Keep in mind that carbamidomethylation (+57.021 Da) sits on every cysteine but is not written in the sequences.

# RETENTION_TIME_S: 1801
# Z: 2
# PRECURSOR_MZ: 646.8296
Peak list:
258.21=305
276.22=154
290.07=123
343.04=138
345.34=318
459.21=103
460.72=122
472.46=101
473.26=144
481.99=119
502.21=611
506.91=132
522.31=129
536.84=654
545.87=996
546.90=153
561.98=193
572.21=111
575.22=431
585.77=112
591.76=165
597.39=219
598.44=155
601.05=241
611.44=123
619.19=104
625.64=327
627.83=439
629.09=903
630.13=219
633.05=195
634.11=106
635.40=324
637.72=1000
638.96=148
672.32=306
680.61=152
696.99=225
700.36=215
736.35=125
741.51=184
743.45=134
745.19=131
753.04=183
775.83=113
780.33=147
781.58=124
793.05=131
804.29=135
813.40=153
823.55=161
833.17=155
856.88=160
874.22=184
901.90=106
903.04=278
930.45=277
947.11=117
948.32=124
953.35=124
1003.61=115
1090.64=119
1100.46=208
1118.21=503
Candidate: SDSPYAN[Deamidated]IVAVR (confidence 0.99)
Modified residues: deamidation on N7 | Molecular formula: C56H89N15O20 | Calculated mass: 1291.6408 Da | Explained intensity: 30% | Cleavages seen: 6 of 11 | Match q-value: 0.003 | Protein match: Lipoprotein (lp_2350, F9UQQ2) | Location: 224-235 | Taxon: Lactiplantibacillus plantarum | Neutral mass: 1291.645 Da | Residues the ladder does not order: S1-D2, P4-Y5, I8-V9, A10-R12
Assignments: 290.07 (b3+); 345.34 (y3+); 502.21 (y9++); 545.87 (y10++); 637.72 (precursor-H2O++); 672.32 (y6+); 736.35 (b7+); 743.45 (y7+); 930.45 (b9-H2O+); 948.32 (b9+); 1003.61 (y9+); 1090.64 (y10+); 1100.46 (b11-H2O+)

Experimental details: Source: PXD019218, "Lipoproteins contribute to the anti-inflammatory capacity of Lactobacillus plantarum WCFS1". Sample: Lactiplantibacillus plantarum WCFS1. The sample: strain: WCFS1; material: culture supernatant proteins; medium: chemically defined medium; extract: TCA precipitation, SDS-PAGE gel slices; genotype: lgt deletion mutant; fraction: gel slice 5. Enzymatic digestion was performed using trypsin. Recorded with CID fragmentation (instrument: LTQ Orbitrap). Fragment m/z values are accurate only to about 0.5.